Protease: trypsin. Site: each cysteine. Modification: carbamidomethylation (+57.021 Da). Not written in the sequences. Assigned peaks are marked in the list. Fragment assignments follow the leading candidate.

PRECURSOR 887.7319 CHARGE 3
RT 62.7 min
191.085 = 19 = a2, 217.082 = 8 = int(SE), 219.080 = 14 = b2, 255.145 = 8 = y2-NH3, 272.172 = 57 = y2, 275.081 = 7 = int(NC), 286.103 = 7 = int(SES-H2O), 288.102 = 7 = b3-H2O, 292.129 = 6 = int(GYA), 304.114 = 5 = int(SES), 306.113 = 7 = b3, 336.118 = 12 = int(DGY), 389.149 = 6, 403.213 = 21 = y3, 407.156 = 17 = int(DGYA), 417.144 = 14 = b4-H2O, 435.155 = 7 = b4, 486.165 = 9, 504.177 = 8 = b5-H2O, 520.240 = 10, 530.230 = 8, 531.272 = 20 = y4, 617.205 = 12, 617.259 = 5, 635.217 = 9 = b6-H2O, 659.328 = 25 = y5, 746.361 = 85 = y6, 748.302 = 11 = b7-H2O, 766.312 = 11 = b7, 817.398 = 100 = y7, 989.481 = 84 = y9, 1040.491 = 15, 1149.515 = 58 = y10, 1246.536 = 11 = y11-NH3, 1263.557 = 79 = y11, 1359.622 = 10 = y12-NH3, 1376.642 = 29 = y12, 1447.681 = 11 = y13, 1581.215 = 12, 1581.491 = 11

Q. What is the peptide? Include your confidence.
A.
- SMSESMLIDGYALNCTAASQQMPR: 99%